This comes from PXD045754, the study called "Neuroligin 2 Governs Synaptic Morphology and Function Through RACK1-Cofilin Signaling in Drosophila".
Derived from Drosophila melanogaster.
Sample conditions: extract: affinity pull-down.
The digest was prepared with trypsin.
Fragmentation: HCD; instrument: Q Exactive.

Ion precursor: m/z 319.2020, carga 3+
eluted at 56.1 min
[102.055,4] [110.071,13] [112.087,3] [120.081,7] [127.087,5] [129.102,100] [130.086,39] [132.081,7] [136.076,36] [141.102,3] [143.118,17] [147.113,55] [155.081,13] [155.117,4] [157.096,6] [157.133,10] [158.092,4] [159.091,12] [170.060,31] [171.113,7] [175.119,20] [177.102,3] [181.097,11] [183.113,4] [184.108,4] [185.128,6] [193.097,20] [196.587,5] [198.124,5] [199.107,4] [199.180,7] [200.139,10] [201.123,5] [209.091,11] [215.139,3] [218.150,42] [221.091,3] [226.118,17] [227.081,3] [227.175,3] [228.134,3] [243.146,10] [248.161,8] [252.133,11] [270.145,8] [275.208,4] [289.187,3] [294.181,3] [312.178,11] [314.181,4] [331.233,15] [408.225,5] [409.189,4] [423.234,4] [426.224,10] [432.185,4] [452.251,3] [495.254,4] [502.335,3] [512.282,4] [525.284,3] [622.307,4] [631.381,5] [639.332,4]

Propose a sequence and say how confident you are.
{"NKPTAIIAK": "99%"}

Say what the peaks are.
  129.102 y_1-18
  130.086 y_1-17
  147.113 y_1
  200.139 y_2-18
  201.123 y_2-17
  218.150 y_2
  226.118 b_2-17
  243.146 b_2
  252.133 int. PTA-18
  270.145 int. PTA
  331.233 y_3
  423.234 b_4-18
  495.254 b_5-17
  512.282 b_5

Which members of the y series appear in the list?
y1, y2 and y3.